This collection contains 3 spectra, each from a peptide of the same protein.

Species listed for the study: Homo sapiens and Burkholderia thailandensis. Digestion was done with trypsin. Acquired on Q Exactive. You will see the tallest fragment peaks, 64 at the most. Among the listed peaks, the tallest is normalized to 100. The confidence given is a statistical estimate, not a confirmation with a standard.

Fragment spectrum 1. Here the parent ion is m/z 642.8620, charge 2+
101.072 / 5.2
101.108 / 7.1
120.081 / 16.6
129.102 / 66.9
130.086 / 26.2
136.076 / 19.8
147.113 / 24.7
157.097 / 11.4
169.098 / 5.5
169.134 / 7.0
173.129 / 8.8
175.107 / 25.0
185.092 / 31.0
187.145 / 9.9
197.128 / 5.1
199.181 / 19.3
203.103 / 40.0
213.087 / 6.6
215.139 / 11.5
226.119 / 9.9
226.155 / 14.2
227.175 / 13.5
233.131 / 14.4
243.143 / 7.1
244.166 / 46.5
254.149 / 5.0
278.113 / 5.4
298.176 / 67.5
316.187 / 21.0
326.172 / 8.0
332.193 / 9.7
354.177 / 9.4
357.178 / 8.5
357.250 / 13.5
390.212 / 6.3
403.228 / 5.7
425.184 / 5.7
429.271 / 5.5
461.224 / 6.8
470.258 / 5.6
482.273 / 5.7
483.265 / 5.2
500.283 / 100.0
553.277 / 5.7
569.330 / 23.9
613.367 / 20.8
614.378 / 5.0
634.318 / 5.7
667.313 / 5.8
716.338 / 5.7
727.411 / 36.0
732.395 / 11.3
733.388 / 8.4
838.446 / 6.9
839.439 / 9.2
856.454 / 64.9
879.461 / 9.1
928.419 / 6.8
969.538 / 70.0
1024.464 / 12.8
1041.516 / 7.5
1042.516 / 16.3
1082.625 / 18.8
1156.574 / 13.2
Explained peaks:
500.283,y5
969.538,y9
298.176,b3-H2O
129.102,y1-H2O
856.454,y8
203.103,b2
727.411,y7
185.092,b2-H2O
130.086,y1-NH3
175.107,a2
147.113,y1
316.187,b3
613.367,y6
199.181,internal-IL-CO
1082.625,y10
227.175,internal-IL
215.139,internal-TI
187.145,internal-TI-CO
226.119,internal-PAG
332.193,y3
354.177,internal-PAGQ
357.178,internal-LEN
101.108,imm K
838.446,y8-H2O
403.228,y4
470.258,internal-ILEN
169.098,internal-PA
429.271,b4
101.072,imm Q
197.128,internal-TI-H2O
Candidate peptides:
1. TTILENLPAGQK	0.99

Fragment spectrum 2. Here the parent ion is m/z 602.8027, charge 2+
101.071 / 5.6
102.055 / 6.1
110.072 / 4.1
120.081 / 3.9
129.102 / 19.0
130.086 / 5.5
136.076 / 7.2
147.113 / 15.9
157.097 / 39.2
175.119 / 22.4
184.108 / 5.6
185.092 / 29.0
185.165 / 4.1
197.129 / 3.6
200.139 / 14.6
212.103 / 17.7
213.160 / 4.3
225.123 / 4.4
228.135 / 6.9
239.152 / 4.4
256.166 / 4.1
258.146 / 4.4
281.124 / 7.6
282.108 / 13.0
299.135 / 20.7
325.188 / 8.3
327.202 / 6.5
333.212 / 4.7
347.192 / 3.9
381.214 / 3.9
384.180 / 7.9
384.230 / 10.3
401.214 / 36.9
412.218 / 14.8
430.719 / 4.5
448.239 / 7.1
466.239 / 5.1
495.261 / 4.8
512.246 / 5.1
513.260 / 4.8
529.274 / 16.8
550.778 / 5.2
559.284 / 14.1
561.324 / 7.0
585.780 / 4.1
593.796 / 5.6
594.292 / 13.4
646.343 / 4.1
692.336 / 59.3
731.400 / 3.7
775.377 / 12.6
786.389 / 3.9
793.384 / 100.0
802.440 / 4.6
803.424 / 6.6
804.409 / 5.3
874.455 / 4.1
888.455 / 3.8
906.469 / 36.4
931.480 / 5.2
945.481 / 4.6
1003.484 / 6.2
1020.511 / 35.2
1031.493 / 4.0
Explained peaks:
793.384,y6
692.336,y5
157.097,a2
401.214,y3
906.469,y7
1020.511,y8
185.092,b2
175.119,y1
299.135,b3
212.103,internal-PN
529.274,y4
412.218,b4
200.139,internal-NL-CO
559.284,y9++
594.292,parent-NH3++
282.108,b3-NH3
775.377,y6-H2O
325.188,internal-PNL
281.124,b3-H2O
136.076,imm Y
228.135,internal-NL
1003.484,y8-NH3
102.055,imm E
593.796,parent-H2O++
101.071,imm Q
184.108,internal-PN-CO
550.778,y9-NH3++
512.246,y4-NH3
495.261,b5-H2O
888.455,y7-H2O
Candidate peptides:
1. SPNLTYQPER	0.99

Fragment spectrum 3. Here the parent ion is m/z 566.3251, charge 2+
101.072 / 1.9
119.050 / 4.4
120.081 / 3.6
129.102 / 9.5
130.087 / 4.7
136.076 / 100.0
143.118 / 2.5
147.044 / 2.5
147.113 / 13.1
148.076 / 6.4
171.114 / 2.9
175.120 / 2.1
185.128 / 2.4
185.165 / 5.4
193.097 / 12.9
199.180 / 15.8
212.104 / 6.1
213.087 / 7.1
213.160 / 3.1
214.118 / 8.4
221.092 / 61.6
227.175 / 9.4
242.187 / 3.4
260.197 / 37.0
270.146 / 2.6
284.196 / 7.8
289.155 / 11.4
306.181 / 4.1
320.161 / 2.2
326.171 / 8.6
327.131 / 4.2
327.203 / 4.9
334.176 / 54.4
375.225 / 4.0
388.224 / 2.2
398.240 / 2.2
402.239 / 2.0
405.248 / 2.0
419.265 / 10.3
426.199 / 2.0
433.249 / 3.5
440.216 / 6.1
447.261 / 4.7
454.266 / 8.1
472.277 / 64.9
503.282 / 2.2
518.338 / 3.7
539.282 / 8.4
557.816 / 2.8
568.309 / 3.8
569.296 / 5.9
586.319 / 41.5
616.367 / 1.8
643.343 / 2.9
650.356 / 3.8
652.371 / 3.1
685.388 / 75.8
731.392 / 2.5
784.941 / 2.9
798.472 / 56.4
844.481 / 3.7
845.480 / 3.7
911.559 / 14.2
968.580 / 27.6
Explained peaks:
136.076,imm Y
685.388,y6
472.277,y4
221.092,b2
798.472,y7
334.176,b3
586.319,y5
260.197,y2
968.580,y9
199.180,internal-LL-CO
911.559,y8
147.113,y1
193.097,a2
419.265,a4
129.102,y1-H2O
227.175,internal-LL
326.171,internal-PDL
214.118,internal-VN
454.266,y4-H2O
284.196,internal-GLL
213.087,internal-PD
212.104,internal-NP
440.216,internal-NPDL
569.296,y5-NH3
185.165,internal-LV-CO
327.203,internal-LVN
447.261,b4
130.087,y1-NH3
327.131,internal-NPD
306.181,a3
375.225,y3
568.309,y5-H2O
242.187,y2-H2O
213.160,internal-LV
171.114,internal-GL
643.343,b6-NH3
557.816,parent-NH3++
143.118,internal-GL-CO
426.199,internal-VNPD
Candidate peptides:
1. YGLLVNPDLK	0.99

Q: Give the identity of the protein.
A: Argininosuccinate synthase (argG, Q2T1W2, Burkholderia thailandensis).

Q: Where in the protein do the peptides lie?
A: TTILENLPAGQK (2-13), YGLLVNPDLK (143-152), SPNLTYQPER (377-386).

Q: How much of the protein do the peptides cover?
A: Coverage 7% (32/446 residues).